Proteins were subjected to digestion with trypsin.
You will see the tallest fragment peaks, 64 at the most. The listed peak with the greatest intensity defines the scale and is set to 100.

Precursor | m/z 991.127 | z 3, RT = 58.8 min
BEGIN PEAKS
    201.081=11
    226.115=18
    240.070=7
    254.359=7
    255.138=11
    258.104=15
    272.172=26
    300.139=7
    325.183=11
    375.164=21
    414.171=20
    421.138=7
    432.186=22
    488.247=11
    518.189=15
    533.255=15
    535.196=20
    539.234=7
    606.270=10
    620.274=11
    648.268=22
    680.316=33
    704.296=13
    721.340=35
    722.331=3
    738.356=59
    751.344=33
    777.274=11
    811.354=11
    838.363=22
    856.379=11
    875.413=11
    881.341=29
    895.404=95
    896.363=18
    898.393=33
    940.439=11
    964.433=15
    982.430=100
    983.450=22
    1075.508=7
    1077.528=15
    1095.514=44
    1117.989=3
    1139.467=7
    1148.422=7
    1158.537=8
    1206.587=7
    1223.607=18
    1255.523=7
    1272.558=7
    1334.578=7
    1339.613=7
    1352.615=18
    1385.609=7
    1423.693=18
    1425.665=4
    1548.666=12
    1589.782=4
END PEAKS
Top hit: GQNNPQVC[Carbamidomethyl]PYNLYAEQLSGSAFTC[Carbamidomethyl]PR
P(correct): 99%
Elemental formula: C127H191N37O42S2
Monoisotopic mass: 2970.3389 Da
Intensity explained: 79%
Bonds covered: 19 of 25
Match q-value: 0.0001
Precursor neutral mass: 2970.359 Da
Peaks accounted for: 226.115 internal-PQ | 255.138 y2-NH3 | 258.104 internal-EQ | 272.172 y2 | 300.139 b3 | 325.183 internal-PQV | 375.164 internal-PYN | 414.171 b4 | 432.186 y3 | 488.247 internal-PYNL | 533.255 y4 | 535.196 internal-C[Carbamidomethyl]PYN | 680.316 y5 | 721.340 b7-NH3 | 722.331 b7-NH3+i | 738.356 b7 | 751.344 y6 | 838.363 y7 | 881.341 b8-NH3 | 895.404 y8 | 898.393 b8 | 964.433 y9-H2O | 982.430 y9 | 983.450 y9+i | 1077.528 y10-H2O | 1095.514 y10 | 1158.537 b10 | 1206.587 y11-NH3 | 1223.607 y11 | 1255.523 b11-NH3 | 1272.558 b11 | 1334.578 y12-H2O | 1352.615 y12 | 1385.609 b12 | 1423.693 y13 | 1548.666 b13